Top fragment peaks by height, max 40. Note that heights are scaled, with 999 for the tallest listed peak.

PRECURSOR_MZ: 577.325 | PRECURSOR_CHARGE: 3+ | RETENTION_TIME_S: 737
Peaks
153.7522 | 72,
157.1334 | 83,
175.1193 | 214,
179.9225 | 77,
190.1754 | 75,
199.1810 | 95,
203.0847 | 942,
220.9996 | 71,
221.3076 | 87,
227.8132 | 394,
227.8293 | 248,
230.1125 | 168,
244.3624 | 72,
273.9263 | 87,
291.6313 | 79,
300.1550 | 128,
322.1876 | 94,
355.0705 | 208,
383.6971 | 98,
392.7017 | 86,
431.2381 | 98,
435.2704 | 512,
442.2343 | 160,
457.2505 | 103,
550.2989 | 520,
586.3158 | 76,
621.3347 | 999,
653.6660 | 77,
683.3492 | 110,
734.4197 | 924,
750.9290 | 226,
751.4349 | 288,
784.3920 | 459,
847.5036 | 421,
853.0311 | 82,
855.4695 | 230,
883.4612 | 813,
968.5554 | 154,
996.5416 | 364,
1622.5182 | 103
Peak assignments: y1+ +R 175.1193 | y2+ +F 322.1876 | y3+ +L 435.2704 | y4+ +D 550.2989 | y5+ +A 621.3347 | y6+ +L 734.4197 | y7+ +I 847.5036 | y13++ 750.9290 | b2+ +TQ 230.1125 | b4+ +AR 457.2505 | b6+ +PE 683.3492 | b7+ +T 784.3920 | b7++ 392.7017 | b8+ +V 883.4612 | b8++ 442.2343 | b9+ +I 996.5416 | b7-H2O++ 383.6971 | a8+ 855.4695 | a9+ 968.5554 | LAD internal 300.1550 | y13++ 13C 751.4349
Best candidate: TQARPETVILADLFR [99%]
Elemental formula: C77H128N22O23
Monoisotopic mass: 1728.9523 Da
Bond coverage: 11 of 14
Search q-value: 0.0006
Neutral mass: 1728.953 Da
Stretches of unproven order: T1-Q2, A3-R4, P5-E6

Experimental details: Conditions of this sample: material: bacterial colonies isolated from retail chicken meat; medium: selective agar, microaerobic, 37 °C; extract: whole-cell lysate, in-gel trypsin digest. The proteins underwent trypsin digestion. Acquisition instrument: Orbitrap Exploris 240.